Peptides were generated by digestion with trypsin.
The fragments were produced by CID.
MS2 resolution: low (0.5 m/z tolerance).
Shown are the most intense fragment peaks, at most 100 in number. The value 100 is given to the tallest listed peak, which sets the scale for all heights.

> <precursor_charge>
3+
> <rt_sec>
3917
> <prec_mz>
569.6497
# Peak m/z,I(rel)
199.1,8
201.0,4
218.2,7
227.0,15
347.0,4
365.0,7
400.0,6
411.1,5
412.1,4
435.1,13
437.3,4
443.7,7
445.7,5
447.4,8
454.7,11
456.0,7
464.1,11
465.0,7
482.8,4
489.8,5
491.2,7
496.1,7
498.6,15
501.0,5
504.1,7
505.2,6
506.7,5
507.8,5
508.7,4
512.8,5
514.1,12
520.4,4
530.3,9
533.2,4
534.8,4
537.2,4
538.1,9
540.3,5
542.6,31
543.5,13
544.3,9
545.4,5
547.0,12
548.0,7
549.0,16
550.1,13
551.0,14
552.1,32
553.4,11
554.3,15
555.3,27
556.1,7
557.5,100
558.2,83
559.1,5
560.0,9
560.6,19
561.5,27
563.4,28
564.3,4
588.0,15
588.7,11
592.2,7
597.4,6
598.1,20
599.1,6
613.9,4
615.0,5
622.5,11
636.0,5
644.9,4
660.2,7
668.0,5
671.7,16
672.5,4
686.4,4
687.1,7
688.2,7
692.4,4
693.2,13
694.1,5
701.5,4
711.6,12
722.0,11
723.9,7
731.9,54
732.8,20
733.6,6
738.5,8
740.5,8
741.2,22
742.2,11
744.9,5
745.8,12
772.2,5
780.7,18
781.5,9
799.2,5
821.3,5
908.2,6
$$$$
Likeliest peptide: LLSSLGDLSQTQVFAK, probability 0.99
PTMs: none
Share of listed intensity explained: 23%
Bond coverage: 7 of 15
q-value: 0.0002
Neutral mass: 1705.927 Da
Order not fixed by the main ion series: S3-D7, S9-Q10, V13-F14, A15-K16
Explained peaks:
  218.2 y2
  227.0 b2
  454.7 y8^2
  464.1 y4
  553.4 b6-H2O
  558.2 b11^2
  622.5 b12^2
  686.4 b7
  693.2 y6
  694.1 y6 M+1
  731.9 y14-H2O^2
  741.2 y14^2
  745.8 b14^2